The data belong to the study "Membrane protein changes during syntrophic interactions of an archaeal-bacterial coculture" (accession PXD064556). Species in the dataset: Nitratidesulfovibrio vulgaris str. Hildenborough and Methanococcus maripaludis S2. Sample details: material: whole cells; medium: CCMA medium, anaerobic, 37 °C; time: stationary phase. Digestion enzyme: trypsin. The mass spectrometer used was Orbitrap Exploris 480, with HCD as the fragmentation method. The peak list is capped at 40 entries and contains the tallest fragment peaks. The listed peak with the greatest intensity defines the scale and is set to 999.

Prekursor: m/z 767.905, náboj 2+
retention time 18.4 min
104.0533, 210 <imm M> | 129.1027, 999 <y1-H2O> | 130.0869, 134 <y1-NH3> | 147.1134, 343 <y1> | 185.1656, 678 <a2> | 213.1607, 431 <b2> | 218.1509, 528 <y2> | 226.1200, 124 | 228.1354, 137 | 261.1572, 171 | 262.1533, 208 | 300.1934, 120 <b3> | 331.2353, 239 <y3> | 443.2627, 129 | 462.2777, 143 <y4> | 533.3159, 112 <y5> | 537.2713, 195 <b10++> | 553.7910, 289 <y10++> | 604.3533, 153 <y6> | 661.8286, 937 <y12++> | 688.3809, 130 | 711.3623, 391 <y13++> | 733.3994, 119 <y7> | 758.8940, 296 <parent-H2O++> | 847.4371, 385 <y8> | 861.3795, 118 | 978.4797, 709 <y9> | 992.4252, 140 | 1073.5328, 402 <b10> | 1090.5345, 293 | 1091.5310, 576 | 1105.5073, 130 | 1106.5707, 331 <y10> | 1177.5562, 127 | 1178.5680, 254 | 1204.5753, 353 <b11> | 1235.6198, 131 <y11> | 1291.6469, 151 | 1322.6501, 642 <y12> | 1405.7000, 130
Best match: IVSEKMNEAAMIAK
Certainty: confident
Runners-up: none found
Mods: none
Formula: C65H115N17O21S2
Monoisotopic mass: 1533.7895 Da
Intensity explained: 77%
Cleavages seen: 13 of 13
Organism: Methanococcus maripaludis